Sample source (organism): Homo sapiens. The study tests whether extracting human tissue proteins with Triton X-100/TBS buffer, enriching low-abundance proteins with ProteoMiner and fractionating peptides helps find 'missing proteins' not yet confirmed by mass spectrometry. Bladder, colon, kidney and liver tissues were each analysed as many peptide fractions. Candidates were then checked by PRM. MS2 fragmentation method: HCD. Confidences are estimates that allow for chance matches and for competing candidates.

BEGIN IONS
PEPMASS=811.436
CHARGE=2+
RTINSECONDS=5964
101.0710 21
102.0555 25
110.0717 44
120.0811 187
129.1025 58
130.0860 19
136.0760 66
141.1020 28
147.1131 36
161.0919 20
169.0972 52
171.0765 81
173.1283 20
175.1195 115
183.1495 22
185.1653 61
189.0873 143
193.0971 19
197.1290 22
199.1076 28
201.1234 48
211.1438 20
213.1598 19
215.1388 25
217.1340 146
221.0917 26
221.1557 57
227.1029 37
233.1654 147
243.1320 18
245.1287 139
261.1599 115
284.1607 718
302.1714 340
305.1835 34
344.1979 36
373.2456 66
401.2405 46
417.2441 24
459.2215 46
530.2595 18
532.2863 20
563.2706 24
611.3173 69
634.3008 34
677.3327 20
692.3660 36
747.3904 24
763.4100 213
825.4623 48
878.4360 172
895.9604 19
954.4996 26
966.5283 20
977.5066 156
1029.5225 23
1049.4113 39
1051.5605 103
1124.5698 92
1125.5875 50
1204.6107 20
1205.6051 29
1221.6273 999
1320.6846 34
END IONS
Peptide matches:
1. TSLVPFVDAFQLER (confidence 99%)
Modified residues: none
Molecular formula: C75H116N18O22
Calculated monoisotopic mass: 1620.8512 Da
Share of listed intensity explained: 77%
Protein: Eukaryotic translation initiation factor 3 subunit A (EIF3A, Q14152)
Order not fixed by the main ion series: T1-S2, F10-Q11, L12-E13
Annotated peaks: 101.0710 is immonium Q, 102.0555 is immonium E, 120.0811 is immonium F, 161.0919 is a2, 171.0765 is b2-18, 173.1283 is internal SL-28, 175.1195 is y1, 185.1653 is internal LV-28, 189.0873 is b2, 197.1290 is internal VP, 201.1234 is internal SL, 213.1598 is internal LV, 215.1388 is internal LE-28, 217.1340 is internal PF-28, 243.1320 is internal LE, 245.1287 is internal PF, 284.1607 is b3-18, 302.1714 is b3, 344.1979 is internal VPF, 373.2456 is a4, 401.2405 is b4, 417.2441 is y3, 459.2215 is internal PFVD, 530.2595 is internal PFVDA, 611.3173 is y10^2, 677.3327 is internal PFVDAF, 692.3660 is y5, 763.4100 is y6, 878.4360 is y7, 977.5066 is y8, 1124.5698 is y9, 1204.6107 is y10-17, 1205.6051 is y10-17 isotope, 1221.6273 is y10, 1320.6846 is y11